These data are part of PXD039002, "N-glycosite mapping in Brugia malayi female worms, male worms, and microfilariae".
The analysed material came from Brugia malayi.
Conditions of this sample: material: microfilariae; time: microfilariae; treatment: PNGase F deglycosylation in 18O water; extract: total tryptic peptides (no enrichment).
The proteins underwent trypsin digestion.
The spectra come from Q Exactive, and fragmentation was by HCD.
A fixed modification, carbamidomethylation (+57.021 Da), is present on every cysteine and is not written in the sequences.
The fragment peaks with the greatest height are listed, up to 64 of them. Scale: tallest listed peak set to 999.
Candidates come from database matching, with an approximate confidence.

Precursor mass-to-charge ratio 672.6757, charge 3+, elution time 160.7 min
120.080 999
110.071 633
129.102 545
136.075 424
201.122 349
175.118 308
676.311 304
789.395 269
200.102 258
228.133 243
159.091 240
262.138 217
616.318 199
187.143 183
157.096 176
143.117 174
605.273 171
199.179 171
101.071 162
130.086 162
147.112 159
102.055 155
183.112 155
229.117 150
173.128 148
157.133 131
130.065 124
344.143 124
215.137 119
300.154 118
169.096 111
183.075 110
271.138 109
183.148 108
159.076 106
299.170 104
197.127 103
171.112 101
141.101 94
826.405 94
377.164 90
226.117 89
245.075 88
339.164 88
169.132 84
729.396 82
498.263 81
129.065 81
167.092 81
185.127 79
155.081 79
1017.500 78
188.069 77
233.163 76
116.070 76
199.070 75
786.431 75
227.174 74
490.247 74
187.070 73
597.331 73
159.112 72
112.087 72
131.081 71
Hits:
  GVAAQAVSSVEDILADLDDK - 0.99
Mods: none
Chemical formula: C85H142N22O34
Calculated mass: 2015.0059 Da
Error: -0.3 ppm
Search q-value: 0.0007
Measured neutral mass: 2015.005 Da
Assigned peaks:
147.11	y1+
262.14	y2+
377.16	y3+
490.25	y4+
605.27	y5+
676.31	y6+
789.40	y7+
1017.50	y9+
157.10	b2+
228.13	b3+
299.17	b4+
498.26	b6+
597.33	b7+
130.09	y1-NH3+
129.10	a2+
271.14	internal AAQ
300.15	internal LAD
344.14	internal VED
101.07	Imm-Q
102.06	Imm-E